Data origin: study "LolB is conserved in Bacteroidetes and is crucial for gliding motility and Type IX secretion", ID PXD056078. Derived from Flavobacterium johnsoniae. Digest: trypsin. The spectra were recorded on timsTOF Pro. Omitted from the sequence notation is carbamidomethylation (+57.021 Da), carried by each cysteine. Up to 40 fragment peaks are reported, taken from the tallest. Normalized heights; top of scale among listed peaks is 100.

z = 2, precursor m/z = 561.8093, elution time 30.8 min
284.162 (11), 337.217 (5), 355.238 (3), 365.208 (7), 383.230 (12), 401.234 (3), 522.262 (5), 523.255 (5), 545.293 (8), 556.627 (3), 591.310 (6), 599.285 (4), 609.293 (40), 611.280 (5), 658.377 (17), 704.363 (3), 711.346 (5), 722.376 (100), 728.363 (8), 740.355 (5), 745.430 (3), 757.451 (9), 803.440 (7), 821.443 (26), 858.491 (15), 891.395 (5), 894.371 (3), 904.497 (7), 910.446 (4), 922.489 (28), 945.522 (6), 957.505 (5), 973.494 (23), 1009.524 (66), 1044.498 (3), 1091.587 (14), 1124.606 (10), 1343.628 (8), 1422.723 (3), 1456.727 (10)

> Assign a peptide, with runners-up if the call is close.
LSTVISM[Oxidation]IDK
Reliability: 99%

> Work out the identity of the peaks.
284.162 b3-H2O+; 383.230 b4-H2O+; 401.234 b4+; 522.262 y4+; 545.293 y5-CH4SO+; 609.293 y5+; 658.377 y6-CH4SO+; 704.363 y6-H2O+; 722.376 y6+; 757.451 y7-CH4SO+; 803.440 y7-H2O+; 821.443 y7+; 858.491 y8-CH4SO+; 922.489 y8+; 945.522 y9-CH4SO+; 1009.524 y9+

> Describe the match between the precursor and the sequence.
The calculated value is m/z 561.8074, and the resulting error is +3.4 ppm.

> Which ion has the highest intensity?
The ion y6+ gives the peak at m/z 722.376; it corresponds to the last 6 residues (ISMIDK), charge 1+.